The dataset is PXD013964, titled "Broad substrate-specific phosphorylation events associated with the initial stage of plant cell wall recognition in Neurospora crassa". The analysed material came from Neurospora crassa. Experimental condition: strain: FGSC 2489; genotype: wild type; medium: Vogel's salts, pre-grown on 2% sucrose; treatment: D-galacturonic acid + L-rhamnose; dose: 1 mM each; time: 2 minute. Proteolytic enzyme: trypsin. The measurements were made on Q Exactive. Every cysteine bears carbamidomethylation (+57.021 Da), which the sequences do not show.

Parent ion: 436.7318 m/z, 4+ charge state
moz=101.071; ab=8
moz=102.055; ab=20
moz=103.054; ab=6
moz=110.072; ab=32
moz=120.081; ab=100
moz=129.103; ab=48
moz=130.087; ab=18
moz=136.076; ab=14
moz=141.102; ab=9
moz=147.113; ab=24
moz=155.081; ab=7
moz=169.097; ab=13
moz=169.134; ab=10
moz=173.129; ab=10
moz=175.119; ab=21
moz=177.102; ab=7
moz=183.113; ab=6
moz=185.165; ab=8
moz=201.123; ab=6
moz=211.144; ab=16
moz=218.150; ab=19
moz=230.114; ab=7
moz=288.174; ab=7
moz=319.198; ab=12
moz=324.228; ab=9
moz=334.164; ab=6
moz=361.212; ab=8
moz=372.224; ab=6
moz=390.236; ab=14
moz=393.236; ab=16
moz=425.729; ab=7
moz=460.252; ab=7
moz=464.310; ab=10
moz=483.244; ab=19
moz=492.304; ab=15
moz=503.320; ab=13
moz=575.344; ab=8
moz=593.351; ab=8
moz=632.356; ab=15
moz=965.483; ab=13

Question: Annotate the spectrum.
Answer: {"101.07": "imm Q", "102.06": "imm E", "110.07": "imm H", "120.08": "b2-NH3++", "129.10": "y1-H2O+", "130.09": "y1-NH3+", "147.11": "y1+", "201.12": "y2-NH3+", "218.15": "y2+", "230.11": "internal TQ", "288.17": "b5-H2O++", "319.20": "y3+", "361.21": "b6++", "372.22": "y4-H2O+", "390.24": "y4+", "393.24": "b3+", "425.73": "b7++", "464.31": "a4+", "483.24": "b8++", "492.30": "b4+", "503.32": "y5+", "575.34": "b5-H2O+", "593.35": "b5+", "632.36": "y6+", "965.48": "b8+"}

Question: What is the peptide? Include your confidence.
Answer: RVHVTQEDFELATAK
Probability: 99%
Competing matches: -

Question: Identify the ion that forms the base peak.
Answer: For m/z 120.081, the assignment is b2-NH3++: the first 2 residues (RV), charge 2+ after loss of ammonia.

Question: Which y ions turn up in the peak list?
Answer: y1, y2, y3, y4, y5 and y6.